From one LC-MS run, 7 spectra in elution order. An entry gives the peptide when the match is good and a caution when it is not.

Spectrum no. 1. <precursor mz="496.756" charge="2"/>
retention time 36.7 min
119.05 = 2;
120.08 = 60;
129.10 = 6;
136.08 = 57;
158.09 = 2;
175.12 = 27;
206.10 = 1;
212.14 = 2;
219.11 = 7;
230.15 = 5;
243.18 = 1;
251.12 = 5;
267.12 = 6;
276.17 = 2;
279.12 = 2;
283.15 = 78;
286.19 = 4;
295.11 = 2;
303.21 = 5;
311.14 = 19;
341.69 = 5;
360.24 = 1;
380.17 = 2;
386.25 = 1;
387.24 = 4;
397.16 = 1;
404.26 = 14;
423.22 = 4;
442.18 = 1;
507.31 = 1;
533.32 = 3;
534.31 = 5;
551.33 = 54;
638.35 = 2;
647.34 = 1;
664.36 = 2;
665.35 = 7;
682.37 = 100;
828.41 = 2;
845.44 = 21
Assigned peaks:
m/z 175.12: y1+
m/z 303.21: y2+
m/z 404.26: y3+
m/z 551.33: y4+
m/z 276.17: y4++
m/z 682.37: y5+
m/z 341.69: y5++
m/z 845.44: y6+
m/z 423.22: y6++
m/z 311.14: b2+
m/z 442.18: b3+
m/z 158.09: y1-NH3+
m/z 286.19: y2-NH3+
m/z 386.25: y3-H2O+
m/z 387.24: y3-NH3+
m/z 533.32: y4-H2O+
m/z 534.31: y4-NH3+
m/z 664.36: y5-H2O+
m/z 665.35: y5-NH3+
m/z 828.41: y6-NH3+
m/z 283.15: a2+
m/z 212.14: TK-H2O internal
m/z 230.15: TK internal
m/z 251.12: MF-CO internal
m/z 267.12: YM-CO internal
m/z 279.12: MF internal
m/z 295.11: YM internal
m/z 380.17: MFT internal
m/z 120.08: imm. F
m/z 136.08: imm. Y
Top candidate: FYMFTKR
Match confidence: 99%
Chemical formula: C48H69N11O10S
Share of listed intensity explained: 95%

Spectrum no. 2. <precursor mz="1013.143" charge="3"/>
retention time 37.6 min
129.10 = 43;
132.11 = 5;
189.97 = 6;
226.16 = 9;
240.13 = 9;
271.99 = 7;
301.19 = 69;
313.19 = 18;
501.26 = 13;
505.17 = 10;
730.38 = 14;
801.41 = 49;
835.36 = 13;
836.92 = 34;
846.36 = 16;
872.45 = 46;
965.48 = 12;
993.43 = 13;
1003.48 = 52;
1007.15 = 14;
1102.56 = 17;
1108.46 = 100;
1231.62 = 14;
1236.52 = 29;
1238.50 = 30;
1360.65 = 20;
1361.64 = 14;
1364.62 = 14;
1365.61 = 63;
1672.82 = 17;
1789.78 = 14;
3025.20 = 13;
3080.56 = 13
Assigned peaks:
m/z 301.19: y3+
m/z 501.26: y5+
m/z 730.38: y7+
m/z 801.41: y8+
m/z 872.45: y9+
m/z 1003.48: y10+
m/z 1102.56: y11+
m/z 1231.62: y12+
m/z 1360.65: y13+
m/z 1672.82: y16+
m/z 836.92: y16++
m/z 965.48: y18++
m/z 846.36: b8+
m/z 993.43: b9+
m/z 1108.46: b10+
m/z 1365.61: b12+
m/z 129.10: y1-H2O+
m/z 226.16: y2-H2O+
m/z 1789.78: b16-NH3+
m/z 1007.15: parent-H2O+++
m/z 313.19: KPS internal
Top candidate: SADSDRDVFN(+0.98)EKPSKEEVMAATQAEGPK
Match confidence: 85%
Competing matches: something unlisted (confidence 15%)
Chemical formula: C126H201N35O50S
Share of listed intensity explained: 80%

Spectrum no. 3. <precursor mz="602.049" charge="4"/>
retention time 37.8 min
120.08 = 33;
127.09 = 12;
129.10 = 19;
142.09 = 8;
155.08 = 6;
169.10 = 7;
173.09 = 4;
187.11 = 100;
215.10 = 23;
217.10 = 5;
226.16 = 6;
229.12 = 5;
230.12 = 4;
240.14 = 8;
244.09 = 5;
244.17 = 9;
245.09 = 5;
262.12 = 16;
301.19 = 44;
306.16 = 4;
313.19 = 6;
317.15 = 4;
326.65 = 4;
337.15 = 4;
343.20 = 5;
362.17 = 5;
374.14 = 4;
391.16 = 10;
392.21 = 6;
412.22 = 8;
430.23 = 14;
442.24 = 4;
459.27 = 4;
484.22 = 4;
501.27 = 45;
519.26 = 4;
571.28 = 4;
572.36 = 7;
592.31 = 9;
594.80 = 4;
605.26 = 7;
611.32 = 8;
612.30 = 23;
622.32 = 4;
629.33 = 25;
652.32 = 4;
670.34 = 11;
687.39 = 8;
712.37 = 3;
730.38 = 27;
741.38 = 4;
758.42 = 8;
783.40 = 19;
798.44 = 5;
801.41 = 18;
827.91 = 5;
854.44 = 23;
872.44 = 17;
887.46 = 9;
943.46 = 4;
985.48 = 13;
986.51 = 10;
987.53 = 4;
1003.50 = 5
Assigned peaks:
m/z 244.17: y2+
m/z 301.19: y3+
m/z 430.23: y4+
m/z 501.27: y5+
m/z 629.33: y6+
m/z 730.38: y7+
m/z 801.41: y8+
m/z 872.44: y9+
m/z 1003.50: y10+
m/z 215.10: b2+
m/z 362.17: b3+
m/z 605.26: b5+
m/z 129.10: y1-H2O+
m/z 226.16: y2-H2O+
m/z 412.22: y4-H2O+
m/z 611.32: y6-H2O+
m/z 612.30: y6-NH3+
m/z 306.16: y6-H2O++
m/z 712.37: y7-H2O+
m/z 783.40: y8-H2O+
m/z 392.21: y8-H2O++
m/z 854.44: y9-H2O+
m/z 985.48: y10-H2O+
m/z 827.91: y16-H2O++
m/z 187.11: a2+
m/z 127.09: GP-CO internal
m/z 155.08: GP internal
m/z 173.09: AT internal
m/z 229.12: EV internal
m/z 230.12: TQ internal
m/z 244.09: NE internal
m/z 262.12: FN internal
m/z 313.19: KPS internal
m/z 391.16: FNE internal
m/z 519.26: FNEK internal
m/z 571.28: PSKEE internal
m/z 670.34: PSKEEV internal
m/z 120.08: imm. F
Top candidate: DVFNEKPSKEEVMAATQAEGPK
Match confidence: 99%
Chemical formula: C103H165N27O37S
Share of listed intensity explained: 80%

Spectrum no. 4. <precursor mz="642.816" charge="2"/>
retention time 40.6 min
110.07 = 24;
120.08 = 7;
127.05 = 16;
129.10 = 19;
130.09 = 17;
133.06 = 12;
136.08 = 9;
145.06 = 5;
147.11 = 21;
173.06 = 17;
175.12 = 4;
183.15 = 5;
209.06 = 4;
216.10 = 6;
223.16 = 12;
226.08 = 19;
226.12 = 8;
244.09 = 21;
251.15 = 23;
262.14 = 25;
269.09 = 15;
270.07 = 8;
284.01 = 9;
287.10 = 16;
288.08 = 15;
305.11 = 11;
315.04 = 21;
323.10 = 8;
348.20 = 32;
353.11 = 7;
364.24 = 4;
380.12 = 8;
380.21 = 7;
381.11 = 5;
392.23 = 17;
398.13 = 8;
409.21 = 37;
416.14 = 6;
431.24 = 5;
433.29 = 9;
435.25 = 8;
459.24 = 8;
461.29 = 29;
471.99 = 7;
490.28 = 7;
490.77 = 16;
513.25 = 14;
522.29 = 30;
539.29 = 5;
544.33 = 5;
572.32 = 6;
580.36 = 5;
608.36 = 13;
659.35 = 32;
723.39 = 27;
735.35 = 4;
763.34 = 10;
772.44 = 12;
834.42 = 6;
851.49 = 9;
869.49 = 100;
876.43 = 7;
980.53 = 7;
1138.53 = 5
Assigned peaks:
m/z 147.11: y1+
m/z 262.14: y2+
m/z 409.21: y3+
m/z 522.29: y4+
m/z 659.35: y5+
m/z 772.44: y6+
m/z 869.49: y7+
m/z 435.25: y7++
m/z 173.06: b2+
m/z 287.10: b3+
m/z 416.14: b4+
m/z 763.34: b7+
m/z 876.43: b8+
m/z 1138.53: b10+
m/z 129.10: y1-H2O+
m/z 130.09: y1-NH3+
m/z 851.49: y7-H2O+
m/z 980.53: y8-H2O+
m/z 490.77: y8-H2O++
m/z 269.09: b3-H2O+
m/z 270.07: b3-NH3+
m/z 398.13: b4-H2O+
m/z 145.06: a2+
m/z 735.35: a7+
m/z 216.10: NQ(+0.98)-CO internal
m/z 223.16: LH-CO internal
m/z 244.09: NQ(+0.98) internal
m/z 251.15: LH internal
m/z 348.20: PLH internal
m/z 364.24: LHI internal
m/z 461.29: PLHI internal
m/z 513.25: HIFD internal
m/z 608.36: PLHIF internal
m/z 723.39: PLHIFD internal
m/z 110.07: imm. H
m/z 120.08: imm. F
Top candidate: GDNQ(+0.98)PLHIFDK
Match confidence: 65%
Competing matches: GDN(+0.98)QPLHIFDK (confidence 35%)

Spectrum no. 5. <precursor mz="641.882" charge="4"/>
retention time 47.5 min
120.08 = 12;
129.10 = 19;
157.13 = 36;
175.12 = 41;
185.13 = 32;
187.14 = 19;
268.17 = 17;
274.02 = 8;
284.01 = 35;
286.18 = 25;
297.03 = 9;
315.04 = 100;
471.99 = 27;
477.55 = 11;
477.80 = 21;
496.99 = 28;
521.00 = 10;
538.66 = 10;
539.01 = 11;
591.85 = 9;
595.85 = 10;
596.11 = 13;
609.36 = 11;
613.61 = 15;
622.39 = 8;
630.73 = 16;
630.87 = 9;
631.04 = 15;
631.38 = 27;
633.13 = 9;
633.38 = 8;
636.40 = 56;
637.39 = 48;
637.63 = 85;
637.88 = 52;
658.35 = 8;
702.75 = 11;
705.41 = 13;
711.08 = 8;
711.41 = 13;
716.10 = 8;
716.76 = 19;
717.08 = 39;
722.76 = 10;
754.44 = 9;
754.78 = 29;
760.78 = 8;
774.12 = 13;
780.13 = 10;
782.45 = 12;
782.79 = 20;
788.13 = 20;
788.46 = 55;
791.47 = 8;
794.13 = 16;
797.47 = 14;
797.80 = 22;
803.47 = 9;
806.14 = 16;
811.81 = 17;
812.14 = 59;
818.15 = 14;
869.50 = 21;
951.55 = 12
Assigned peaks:
m/z 175.12: y1+
m/z 705.41: y6+
m/z 951.55: y8+
m/z 636.40: y15+++
m/z 722.76: y18+++
m/z 794.13: y20+++
m/z 595.85: y20++++
m/z 613.61: y21++++
m/z 185.13: b2+
m/z 286.18: b3+
m/z 658.35: b7+
m/z 538.66: b14+++
m/z 716.10: b19+++
m/z 797.47: b21+++
m/z 803.47: y13-NH3++
m/z 268.17: b3-H2O+
m/z 157.13: a2+
m/z 637.39: parent-H2O++++
m/z 637.63: parent-NH3++++
m/z 120.08: imm. F
m/z 596.11: y20++++ M+1
m/z 637.88: parent-NH3++++ M+1
m/z 797.80: b21+++ M+1
Top candidate: IATIGSDRKVRIFRFVTGKLMR
Match confidence: 90%
Chemical formula: C115H198N36O28S
Share of listed intensity explained: 41%

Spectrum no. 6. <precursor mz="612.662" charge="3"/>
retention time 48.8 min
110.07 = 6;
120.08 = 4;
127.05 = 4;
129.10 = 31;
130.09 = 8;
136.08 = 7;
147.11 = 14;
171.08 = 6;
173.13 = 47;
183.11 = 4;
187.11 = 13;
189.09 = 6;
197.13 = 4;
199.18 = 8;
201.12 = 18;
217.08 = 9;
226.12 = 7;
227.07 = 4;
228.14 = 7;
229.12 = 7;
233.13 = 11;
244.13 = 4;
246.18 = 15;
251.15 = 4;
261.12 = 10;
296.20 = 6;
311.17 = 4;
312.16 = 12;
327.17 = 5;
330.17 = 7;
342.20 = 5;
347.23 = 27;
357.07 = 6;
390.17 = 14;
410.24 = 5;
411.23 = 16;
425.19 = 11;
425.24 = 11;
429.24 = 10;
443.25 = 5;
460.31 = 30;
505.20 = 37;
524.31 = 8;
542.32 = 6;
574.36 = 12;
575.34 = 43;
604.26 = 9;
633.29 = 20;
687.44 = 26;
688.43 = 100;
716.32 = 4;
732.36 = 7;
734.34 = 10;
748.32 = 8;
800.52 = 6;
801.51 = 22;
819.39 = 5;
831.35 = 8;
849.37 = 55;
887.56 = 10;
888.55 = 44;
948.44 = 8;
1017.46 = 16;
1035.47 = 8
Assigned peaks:
m/z 147.11: y1+
m/z 246.18: y2+
m/z 347.23: y3+
m/z 460.31: y4+
m/z 575.34: y5+
m/z 688.43: y6+
m/z 801.51: y7+
m/z 888.55: y8+
m/z 217.08: b2+
m/z 734.34: b6+
m/z 849.37: b7+
m/z 425.19: b7++
m/z 948.44: b8+
m/z 1035.47: b9+
m/z 129.10: y1-H2O+
m/z 130.09: y1-NH3+
m/z 327.17: b3-H2O+
m/z 716.32: b6-H2O+
m/z 831.35: b7-H2O+
m/z 1017.46: b9-H2O+
m/z 189.09: a2+
m/z 173.13: SI-CO internal
m/z 183.11: SI-H2O internal
m/z 187.11: VS internal
m/z 201.12: SI internal
m/z 229.12: IN(+0.98) internal
m/z 233.13: PY-CO internal
m/z 244.13: DK internal
m/z 261.12: PY internal
m/z 312.16: N(+0.98)IT-H2O internal
m/z 330.17: N(+0.98)IT internal
m/z 342.20: IIN(+0.98) internal
m/z 390.17: PYE internal
m/z 429.24: SIIN(+0.98) internal
m/z 443.25: IN(+0.98)IT internal
m/z 505.20: PYED internal
m/z 604.26: PYEDV internal
m/z 136.08: imm. Y
Top candidate: TDKPYEDVSIIN(+0.98)ITVK
Match confidence: 99%
Chemical formula: C82H134N18O29
Share of listed intensity explained: 77%

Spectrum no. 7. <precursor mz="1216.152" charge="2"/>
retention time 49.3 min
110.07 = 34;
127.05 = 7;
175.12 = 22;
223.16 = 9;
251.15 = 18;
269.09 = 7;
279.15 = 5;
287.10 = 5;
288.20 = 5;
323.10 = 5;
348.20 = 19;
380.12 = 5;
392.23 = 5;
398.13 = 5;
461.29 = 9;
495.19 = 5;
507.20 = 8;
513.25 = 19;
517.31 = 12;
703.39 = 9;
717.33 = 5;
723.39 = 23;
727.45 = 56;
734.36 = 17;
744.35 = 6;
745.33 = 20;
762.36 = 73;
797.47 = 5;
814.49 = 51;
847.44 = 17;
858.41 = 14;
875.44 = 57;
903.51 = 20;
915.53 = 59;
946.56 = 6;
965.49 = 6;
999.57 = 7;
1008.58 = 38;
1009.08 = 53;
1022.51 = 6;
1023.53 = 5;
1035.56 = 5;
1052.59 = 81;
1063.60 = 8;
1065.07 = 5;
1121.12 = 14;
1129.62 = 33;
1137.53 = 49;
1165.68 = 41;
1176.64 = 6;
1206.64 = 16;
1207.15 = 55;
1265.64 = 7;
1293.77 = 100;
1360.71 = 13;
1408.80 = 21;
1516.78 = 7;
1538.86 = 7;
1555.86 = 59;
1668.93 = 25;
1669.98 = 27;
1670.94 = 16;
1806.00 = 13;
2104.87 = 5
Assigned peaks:
m/z 175.12: y1+
m/z 288.20: y2+
m/z 517.31: y4+
m/z 727.45: y6+
m/z 814.49: y7+
m/z 915.53: y8+
m/z 1052.59: y9+
m/z 1165.68: y10+
m/z 1293.77: y11+
m/z 1408.80: y12+
m/z 1555.86: y13+
m/z 1668.93: y14+
m/z 1806.00: y15+
m/z 903.51: y15++
m/z 1008.58: y17++
m/z 1129.62: y19++
m/z 287.10: b3+
m/z 762.36: b7+
m/z 875.44: b8+
m/z 1022.51: b9+
m/z 1137.53: b10+
m/z 1265.64: b11+
m/z 797.47: y7-NH3+
m/z 1035.56: y9-NH3+
m/z 1538.86: y13-NH3+
m/z 999.57: y17-H2O++
m/z 1063.60: y18-H2O++
m/z 1121.12: y19-NH3++
m/z 269.09: b3-H2O+
m/z 398.13: b4-NH3+
m/z 495.19: b5-NH3+
m/z 744.35: b7-H2O+
m/z 745.33: b7-NH3+
m/z 858.41: b8-NH3+
m/z 1360.71: b12-H2O+
m/z 734.36: a7+
m/z 847.44: a8+
m/z 1206.64: parent-H2O++
m/z 1207.15: parent-NH3++
m/z 223.16: LH-CO internal
m/z 251.15: LH internal
m/z 348.20: PLH internal
m/z 461.29: PLHI internal
m/z 513.25: HIFD internal
m/z 723.39: PLHIFD internal
m/z 110.07: imm. H
m/z 1009.08: y17++ M+1
Top candidate: GDNQPLHIFDKLHTSPLTQIR at M+1
Match confidence: 90%
Chemical formula: C108H172N32O32
Share of listed intensity explained: 90%

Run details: The analysed material came from Homo sapiens. Protein cleavage by trypsin. Spectra were acquired by HCD fragmentation.